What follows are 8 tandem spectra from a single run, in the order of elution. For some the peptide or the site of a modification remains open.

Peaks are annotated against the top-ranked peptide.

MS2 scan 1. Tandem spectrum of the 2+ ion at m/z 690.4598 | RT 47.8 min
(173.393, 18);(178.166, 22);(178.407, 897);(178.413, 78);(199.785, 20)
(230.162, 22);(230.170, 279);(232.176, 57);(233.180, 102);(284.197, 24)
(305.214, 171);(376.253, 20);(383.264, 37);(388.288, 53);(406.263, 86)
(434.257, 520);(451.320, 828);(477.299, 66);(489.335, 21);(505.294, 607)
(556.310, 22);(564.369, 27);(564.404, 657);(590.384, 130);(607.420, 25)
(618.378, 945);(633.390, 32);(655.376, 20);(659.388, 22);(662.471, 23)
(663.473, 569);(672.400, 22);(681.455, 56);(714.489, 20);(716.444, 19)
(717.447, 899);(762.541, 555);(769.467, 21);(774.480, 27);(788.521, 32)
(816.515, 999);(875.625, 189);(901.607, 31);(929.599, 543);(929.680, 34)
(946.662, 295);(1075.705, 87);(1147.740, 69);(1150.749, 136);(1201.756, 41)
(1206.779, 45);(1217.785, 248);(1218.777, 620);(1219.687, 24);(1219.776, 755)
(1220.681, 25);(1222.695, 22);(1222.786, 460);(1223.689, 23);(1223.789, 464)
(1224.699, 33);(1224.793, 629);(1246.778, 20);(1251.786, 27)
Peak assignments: {"int. AIV": 284.197, "cleaved tag": 305.214, "int. AIVV": 383.264, "a1": 406.263, "b1": 434.257, "y1": 451.320, "a2": 477.299, "b2": 505.294, "y2": 564.404, "a3": 590.384, "b3": 618.378, "y3": 663.473, "precursor-H2O 2+": 681.455, "b4": 717.447, "y4": 762.541, "a5": 788.521, "b5": 816.515, "y5": 875.625, "a6": 901.607, "b6": 929.599, "y6": 946.662}
Likeliest peptide: [+304.2071]-EAIVVIK[+304.2071] (0.99)
Mods: a TMTpro tag on the N-terminus and a TMTpro tag on K7 | Bond coverage: 6 of 6 | Organism: Homo sapiens | Measured neutral mass: 1378.905 Da

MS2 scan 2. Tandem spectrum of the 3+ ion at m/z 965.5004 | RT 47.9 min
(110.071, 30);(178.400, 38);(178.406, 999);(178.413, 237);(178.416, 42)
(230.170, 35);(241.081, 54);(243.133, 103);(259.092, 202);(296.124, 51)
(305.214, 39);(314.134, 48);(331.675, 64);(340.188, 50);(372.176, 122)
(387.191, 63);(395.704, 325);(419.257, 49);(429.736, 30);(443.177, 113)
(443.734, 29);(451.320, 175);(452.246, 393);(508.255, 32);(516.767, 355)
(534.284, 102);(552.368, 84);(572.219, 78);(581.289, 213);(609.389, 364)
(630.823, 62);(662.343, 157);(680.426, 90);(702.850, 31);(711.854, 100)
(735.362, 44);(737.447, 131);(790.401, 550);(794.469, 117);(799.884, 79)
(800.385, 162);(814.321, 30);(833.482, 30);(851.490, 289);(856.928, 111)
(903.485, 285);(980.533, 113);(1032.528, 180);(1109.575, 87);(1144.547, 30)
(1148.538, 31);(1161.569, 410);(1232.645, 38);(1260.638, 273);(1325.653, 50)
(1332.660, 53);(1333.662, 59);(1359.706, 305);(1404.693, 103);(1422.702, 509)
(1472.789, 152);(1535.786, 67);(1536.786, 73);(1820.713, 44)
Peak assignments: {"int. EE-H2O": 241.081, "int. LE": 243.133, "int. EE": 259.092, "int. PSE-H2O": 296.124, "cleaved tag": 305.214, "int. PSE": 314.134, "int. LEE": 372.176, "b1": 419.257, "int. PSEE": 443.177, "y1": 451.320, "b2": 534.284, "y2": 552.368, "int. PSEEE": 572.219, "y3": 609.389, "b3": 662.343, "y4": 680.426, "y12-H2O 2+": 702.850, "y12 2+": 711.854, "y5": 737.447, "b4": 790.401, "y6": 794.469, "y7-H2O": 833.482, "y7": 851.490, "b5": 903.485, "y8": 980.533, "b6": 1032.528, "y9": 1109.575, "b7-NH3": 1144.547, "b7": 1161.569, "a8": 1232.645, "b8": 1260.638, "y11": 1325.653, "b9": 1359.706, "y12-H2O": 1404.693, "y12": 1422.702, "b10": 1472.789, "y13": 1535.786, "y13 M+1": 1536.786}
Likeliest peptide: [+304.2071]-NDQQLEEVVLPSEEEGGGAGTK[+304.2071] (0.99)
Mods: a TMTpro tag on the N-terminus and a TMTpro tag on K22 | Bond coverage: 20 of 21 | Organism: Homo sapiens | Measured neutral mass: 2893.479 Da

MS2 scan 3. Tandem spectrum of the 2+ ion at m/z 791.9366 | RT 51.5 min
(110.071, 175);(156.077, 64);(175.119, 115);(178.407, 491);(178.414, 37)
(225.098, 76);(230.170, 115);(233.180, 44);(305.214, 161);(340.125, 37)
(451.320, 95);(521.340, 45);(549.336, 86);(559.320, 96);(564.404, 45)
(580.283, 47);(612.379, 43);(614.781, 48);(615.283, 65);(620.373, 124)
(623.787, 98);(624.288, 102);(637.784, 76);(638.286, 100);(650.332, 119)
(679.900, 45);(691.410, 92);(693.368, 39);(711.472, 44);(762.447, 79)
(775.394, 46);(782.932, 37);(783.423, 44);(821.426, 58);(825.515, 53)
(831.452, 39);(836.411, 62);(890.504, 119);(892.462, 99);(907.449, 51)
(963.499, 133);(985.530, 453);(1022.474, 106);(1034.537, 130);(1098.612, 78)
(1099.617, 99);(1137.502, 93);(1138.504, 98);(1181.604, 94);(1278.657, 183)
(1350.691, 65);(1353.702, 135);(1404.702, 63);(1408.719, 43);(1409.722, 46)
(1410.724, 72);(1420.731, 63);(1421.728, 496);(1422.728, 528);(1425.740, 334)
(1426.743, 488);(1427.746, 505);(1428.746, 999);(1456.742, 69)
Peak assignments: {"y1": 175.119, "cleaved tag": 305.214, "a2": 521.340, "b2": 549.336, "y5": 580.283, "b3": 620.373, "b4": 691.410, "y6": 693.368, "b5": 762.447, "precursor-H2O 2+": 782.932, "precursor-NH3 2+": 783.423, "y7": 821.426, "b6": 890.504, "y8": 892.462, "y9": 963.499, "y10": 1034.537, "y11": 1181.604}
Likeliest peptide: [+304.2071]-PFAAAQIGNSFR (0.99)
Mods: a TMTpro tag on the N-terminus | Bond coverage: 8 of 11 | Organism: Homo sapiens | Measured neutral mass: 1581.859 Da

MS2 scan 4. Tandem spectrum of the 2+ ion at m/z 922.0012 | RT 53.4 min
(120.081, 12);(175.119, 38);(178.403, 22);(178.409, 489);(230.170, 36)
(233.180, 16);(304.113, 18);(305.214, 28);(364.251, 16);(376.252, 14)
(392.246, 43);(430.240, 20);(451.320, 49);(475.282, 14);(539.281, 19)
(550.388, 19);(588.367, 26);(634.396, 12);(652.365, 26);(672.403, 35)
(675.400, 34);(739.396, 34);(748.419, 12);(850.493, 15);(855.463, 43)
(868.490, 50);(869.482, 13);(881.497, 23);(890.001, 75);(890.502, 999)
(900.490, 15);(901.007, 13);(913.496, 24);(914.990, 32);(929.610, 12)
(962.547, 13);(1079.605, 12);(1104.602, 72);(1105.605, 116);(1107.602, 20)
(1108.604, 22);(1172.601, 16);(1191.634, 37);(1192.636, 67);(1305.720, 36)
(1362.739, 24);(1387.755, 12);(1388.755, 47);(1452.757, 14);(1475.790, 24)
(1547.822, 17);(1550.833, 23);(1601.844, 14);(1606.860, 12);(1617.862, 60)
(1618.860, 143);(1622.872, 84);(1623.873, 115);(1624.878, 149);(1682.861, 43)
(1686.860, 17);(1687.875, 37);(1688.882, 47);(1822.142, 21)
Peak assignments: {"imm(F)": 120.081, "y1": 175.119, "cleaved tag": 305.214, "a1": 364.251, "b1": 392.246, "b2-CH4SO": 475.282, "b2": 539.281, "b3-CH4SO": 588.367, "b3": 652.365, "y6": 672.403, "b4-CH4SO": 675.400, "b4": 739.396, "precursor-CH4SO 2+": 890.001, "y10": 1104.602, "b8-CH4SO": 1107.602, "b8-CH4SO M+1": 1108.604, "y11": 1191.634, "y13-CH4SO": 1387.755}
Likeliest peptide: [+304.2071]-SM[+15.9949]LSPSFTPTSVIR (0.75); another sequence or form (0.25)
Measured neutral mass: 1841.988 Da

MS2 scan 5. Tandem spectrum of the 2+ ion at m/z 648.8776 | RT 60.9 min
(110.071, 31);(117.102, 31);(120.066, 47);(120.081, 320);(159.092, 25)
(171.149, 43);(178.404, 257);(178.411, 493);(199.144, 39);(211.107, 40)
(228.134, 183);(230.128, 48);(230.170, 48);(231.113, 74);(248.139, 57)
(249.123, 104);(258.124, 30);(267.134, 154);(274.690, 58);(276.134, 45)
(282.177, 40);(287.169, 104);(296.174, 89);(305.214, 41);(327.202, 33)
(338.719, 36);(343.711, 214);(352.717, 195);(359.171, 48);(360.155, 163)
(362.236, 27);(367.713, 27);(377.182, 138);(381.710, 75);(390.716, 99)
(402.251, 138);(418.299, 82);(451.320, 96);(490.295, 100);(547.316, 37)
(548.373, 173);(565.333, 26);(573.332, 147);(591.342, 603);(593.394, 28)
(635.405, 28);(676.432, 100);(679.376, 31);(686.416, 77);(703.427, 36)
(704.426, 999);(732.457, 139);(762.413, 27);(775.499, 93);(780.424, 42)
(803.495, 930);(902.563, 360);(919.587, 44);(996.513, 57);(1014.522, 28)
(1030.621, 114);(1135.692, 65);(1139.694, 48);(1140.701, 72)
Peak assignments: {"y1": 120.066, "imm(F)": 120.081, "int. VV-CO": 171.149, "int. VV": 199.144, "int. VQ": 228.134, "int. QF-CO": 248.139, "y2-H2O": 249.123, "y2": 267.134, "int. QF": 276.134, "cleaved tag": 305.214, "int. VVQ": 327.202, "b1": 362.236, "y3-H2O": 377.182, "b2": 490.295, "b3-H2O": 573.332, "b3": 591.342, "a4": 676.432, "b4-H2O": 686.416, "b4": 704.426, "a5": 775.499, "b5": 803.495, "b6": 902.563, "b7": 1030.621}
Likeliest peptide: [+304.2071]-GQTLVVQFT (0.99)
Mods: a TMTpro tag on the N-terminus | Bond coverage: 8 of 8 | Organism: Homo sapiens | Measured neutral mass: 1295.741 Da

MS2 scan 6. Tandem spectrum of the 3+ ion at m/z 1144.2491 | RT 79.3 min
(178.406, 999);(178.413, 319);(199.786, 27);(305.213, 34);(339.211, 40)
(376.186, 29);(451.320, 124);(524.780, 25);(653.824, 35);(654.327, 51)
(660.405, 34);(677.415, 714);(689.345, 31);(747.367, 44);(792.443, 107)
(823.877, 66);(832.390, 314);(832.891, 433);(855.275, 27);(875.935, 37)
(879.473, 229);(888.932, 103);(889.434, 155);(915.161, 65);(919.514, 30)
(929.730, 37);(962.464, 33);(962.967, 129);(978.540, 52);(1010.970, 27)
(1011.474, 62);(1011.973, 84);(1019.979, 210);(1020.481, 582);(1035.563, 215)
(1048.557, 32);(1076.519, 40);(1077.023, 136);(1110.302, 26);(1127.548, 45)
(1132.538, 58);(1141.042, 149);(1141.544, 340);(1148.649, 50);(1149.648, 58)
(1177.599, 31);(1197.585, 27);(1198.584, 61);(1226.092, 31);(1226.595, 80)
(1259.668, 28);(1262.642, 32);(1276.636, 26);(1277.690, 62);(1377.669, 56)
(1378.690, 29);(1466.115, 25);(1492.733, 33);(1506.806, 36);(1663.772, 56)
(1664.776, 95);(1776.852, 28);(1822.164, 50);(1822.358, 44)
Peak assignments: {"cleaved tag": 305.213, "y3 2+": 339.211, "int. DIF": 376.186, "y1": 451.320, "b6 2+": 524.780, "b8 2+": 653.824, "b8 2+ M+1": 654.327, "y3": 677.415, "b9 2+": 689.345, "y4": 792.443, "b12-NH3 2+": 823.877, "b12 2+": 832.390, "b12 2+ M+1": 832.891, "y5": 879.473, "b13 2+": 888.932, "b13 2+ M+1": 889.434, "b5": 919.514, "b14 2+": 962.464, "b14 2+ M+1": 962.967, "y6": 978.540, "b15-H2O 2+": 1010.970, "b15-NH3 2+": 1011.474, "b15-NH3 2+ M+1": 1011.973, "b15 2+": 1019.979, "b15 2+ M+1": 1020.481, "y7": 1035.563, "b6": 1048.557, "b16 2+": 1076.519, "b16 2+ M+1": 1077.023, "b17-NH3 2+": 1132.538, "b17 2+": 1141.042, "b17 2+ M+1": 1141.544, "y8": 1148.649, "y8 M+1": 1149.648, "b7": 1177.599, "b18 2+": 1197.585, "b19 2+": 1226.092, "b19 2+ M+1": 1226.595, "y9-H2O": 1259.668, "y9": 1277.690, "b9": 1377.669, "b12": 1663.772, "b12 M+1": 1664.776, "b13": 1776.852}
Likeliest peptide: [+304.2071]-SREEIEEEANGDIFDIEIGVSDPEK[+304.2071] picked at isotope +2 (0.99)
Mods: a TMTpro tag on the N-terminus and a TMTpro tag on K25 | Bond coverage: 17 of 24 | Organism: Homo sapiens | Measured neutral mass: 3429.725 Da (M+2 peak)

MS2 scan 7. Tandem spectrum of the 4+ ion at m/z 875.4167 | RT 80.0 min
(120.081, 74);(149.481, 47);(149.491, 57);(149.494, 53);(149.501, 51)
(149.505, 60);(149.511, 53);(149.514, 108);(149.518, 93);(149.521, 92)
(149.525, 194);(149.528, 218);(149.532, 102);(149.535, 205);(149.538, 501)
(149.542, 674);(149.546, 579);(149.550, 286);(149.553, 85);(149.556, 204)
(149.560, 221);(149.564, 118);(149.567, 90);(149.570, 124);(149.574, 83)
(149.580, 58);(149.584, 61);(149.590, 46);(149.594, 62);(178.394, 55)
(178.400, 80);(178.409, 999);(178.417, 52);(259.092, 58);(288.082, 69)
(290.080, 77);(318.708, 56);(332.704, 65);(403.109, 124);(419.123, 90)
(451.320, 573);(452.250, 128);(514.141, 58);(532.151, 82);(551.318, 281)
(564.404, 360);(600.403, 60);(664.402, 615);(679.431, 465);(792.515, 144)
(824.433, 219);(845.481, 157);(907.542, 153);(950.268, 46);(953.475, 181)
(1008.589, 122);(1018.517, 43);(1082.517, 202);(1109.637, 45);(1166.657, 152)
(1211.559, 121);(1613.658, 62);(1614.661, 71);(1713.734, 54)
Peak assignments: {"imm(F)": 120.081, "int. GDD": 288.082, "int. GDDD": 403.109, "int. C[+57.0215]EE": 419.123, "y1": 451.320, "b1": 452.250, "b2": 551.318, "y2": 564.404, "b3-CH4SO": 600.403, "b3": 664.402, "y3": 679.431, "y4": 792.515, "b4": 824.433, "y5": 907.542, "b5": 953.475, "y6": 1008.589, "b6-CH4SO": 1018.517, "b6": 1082.517, "y7": 1109.637, "y8": 1166.657, "b7": 1211.559, "b11": 1613.658, "b11 M+1": 1614.661}
Likeliest peptide: [+304.2071]-M[+15.9949]VIC[+57.0215]EEEGDDDVIADDGFGTTDIDLK[+304.2071] picked at isotope +2 (0.99)
Mods: a TMTpro tag on the N-terminus, oxidation on M1, carbamidomethylation on C4 and a TMTpro tag on K26 | Bond coverage: 16 of 25 | Organism: Homo sapiens | Measured neutral mass: 3497.638 Da (M+2 peak)

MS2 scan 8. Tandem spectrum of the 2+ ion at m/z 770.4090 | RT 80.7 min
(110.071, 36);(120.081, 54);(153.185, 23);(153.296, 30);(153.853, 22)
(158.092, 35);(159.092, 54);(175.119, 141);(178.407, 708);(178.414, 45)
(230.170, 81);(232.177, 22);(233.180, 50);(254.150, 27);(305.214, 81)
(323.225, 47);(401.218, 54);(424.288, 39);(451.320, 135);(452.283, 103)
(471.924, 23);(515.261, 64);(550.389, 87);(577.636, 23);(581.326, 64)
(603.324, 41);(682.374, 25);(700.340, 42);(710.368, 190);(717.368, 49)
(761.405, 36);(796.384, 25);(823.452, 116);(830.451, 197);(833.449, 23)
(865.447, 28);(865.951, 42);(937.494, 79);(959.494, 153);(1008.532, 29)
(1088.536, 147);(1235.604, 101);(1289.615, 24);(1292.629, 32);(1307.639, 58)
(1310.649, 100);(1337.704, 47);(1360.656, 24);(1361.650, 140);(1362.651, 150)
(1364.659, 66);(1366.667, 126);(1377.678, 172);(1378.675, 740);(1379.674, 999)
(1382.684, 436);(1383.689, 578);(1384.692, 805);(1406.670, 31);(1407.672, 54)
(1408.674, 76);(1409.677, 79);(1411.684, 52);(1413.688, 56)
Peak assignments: {"imm(F)": 120.081, "y1-NH3": 158.092, "y1": 175.119, "cleaved tag": 305.214, "a1": 424.288, "b1": 452.283, "y4-NH3": 515.261, "b2": 581.326, "y5": 603.324, "a3": 682.374, "y6-NH3": 700.340, "b3": 710.368, "y6": 717.368, "precursor-H2O 2+": 761.405, "b4": 823.452, "y7": 830.451, "b5": 937.494, "y8": 959.494, "b6": 1008.532, "y9": 1088.536}
Likeliest peptide: [+304.2071]-FEELNAD[-18.0106]LFR (0.85); another sequence or form (0.15)
Mods: a TMTpro tag on the N-terminus and dehydration on D7 | Bond coverage: 7 of 9 | Measured neutral mass: 1538.803 Da

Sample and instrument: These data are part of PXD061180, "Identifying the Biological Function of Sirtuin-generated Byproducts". The sample originates from Homo sapiens. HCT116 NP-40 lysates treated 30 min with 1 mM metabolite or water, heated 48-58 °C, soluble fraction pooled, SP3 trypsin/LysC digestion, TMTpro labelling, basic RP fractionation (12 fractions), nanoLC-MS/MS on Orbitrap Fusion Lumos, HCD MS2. Experimental condition: strain: HCT116; material: cell lysate; extract: soluble fraction after 48-58 °C heat gradient; multiplexed treatments: water control, O-acetyl-ADP-ribose, ADP-ribose, nicotinamide, NAD, AMP (1 mM each). The peptides come from proteins digested with trypsin. Instrument: Orbitrap Fusion Lumos, HCD.